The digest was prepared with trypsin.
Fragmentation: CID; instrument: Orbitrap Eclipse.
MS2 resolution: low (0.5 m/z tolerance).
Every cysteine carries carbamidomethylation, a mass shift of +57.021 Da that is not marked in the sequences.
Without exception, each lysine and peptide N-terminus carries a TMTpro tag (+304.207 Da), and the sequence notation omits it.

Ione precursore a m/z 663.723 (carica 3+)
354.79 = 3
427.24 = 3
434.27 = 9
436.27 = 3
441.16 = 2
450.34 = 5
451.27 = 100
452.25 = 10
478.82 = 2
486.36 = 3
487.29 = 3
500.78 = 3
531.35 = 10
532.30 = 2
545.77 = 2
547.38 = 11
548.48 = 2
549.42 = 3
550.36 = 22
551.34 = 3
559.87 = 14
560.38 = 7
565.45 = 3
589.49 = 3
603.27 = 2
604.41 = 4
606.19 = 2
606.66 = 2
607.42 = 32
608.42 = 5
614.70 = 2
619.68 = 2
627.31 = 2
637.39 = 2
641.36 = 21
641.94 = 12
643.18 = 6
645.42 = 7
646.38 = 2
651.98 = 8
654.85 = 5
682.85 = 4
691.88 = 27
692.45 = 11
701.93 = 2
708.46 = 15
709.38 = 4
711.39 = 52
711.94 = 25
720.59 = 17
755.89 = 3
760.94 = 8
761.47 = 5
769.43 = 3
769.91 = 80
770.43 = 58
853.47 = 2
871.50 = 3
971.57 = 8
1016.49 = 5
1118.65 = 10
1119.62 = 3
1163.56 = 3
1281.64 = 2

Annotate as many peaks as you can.
451.27: y1
550.36: y2
607.42: y3
708.46: y4
354.79: y4++
871.50: y5
436.27: y5++
531.35: b2
971.57: b6
486.36: b6++
1118.65: b7
559.87: b7++
1281.64: b8
641.36: b8++
691.88: b9++
720.59: b10++
769.91: b11++
434.27: y1-NH3
589.49: y3-H2O
853.47: y5-H2O
682.85: b9-H2O++
711.39: b10-H2O++
760.94: b11-H2O++
452.25: y1 isotope
532.30: b2 isotope
551.34: y2 isotope
608.42: y3 isotope
709.38: y4 isotope
1119.62: b7 isotope

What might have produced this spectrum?
#1 LIPIDDFYTGVK: 99%

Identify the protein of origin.
Xanthine dehydrogenase, FAD binding subunit (KY5_6395, A0A291QIY3), residues 138 to 149.

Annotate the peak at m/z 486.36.
The peak at m/z 486.36 belongs to b6++, i.e. the first 6 residues (LIPIDD), charge 2+.